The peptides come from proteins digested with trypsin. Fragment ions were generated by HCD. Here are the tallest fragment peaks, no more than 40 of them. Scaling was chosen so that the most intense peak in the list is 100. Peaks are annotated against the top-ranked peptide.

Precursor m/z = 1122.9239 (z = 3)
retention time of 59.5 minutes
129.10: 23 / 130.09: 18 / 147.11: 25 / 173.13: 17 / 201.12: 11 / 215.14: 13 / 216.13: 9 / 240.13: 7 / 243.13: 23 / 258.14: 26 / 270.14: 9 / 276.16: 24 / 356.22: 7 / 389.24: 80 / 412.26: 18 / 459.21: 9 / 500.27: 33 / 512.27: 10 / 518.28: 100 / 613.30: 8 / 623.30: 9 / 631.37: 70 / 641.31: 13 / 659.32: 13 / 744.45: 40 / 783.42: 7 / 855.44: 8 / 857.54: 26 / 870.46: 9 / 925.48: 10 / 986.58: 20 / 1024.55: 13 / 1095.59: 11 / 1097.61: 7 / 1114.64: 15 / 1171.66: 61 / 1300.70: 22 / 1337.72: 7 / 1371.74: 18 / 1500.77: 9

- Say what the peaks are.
  147.11: y1
276.16: y2
389.24: y3
518.28: y4
631.37: y5
744.45: y6
857.54: y7
986.58: y8
1114.64: y9
1171.66: y10
1300.70: y11
1371.74: y12
1500.77: y13
201.12: b2
659.32: b6
855.44: b8
129.10: y1-H2O
130.09: y1-NH3
258.14: y2-H2O
500.27: y4-H2O
1097.61: y9-NH3
270.14: b3-H2O
512.27: b5-H2O
641.31: b6-H2O
925.48: b18-NH3++
173.13: a2
215.14: LE-CO internal
216.13: SK internal
243.13: LE internal
356.22: ELL internal
412.26: PVSK internal
459.21: SLEE internal
613.30: PDMGLV internal

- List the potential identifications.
  TVSLEEPVSKPDMGLVALEAEGQELLLELEK
Chance of being right: 99%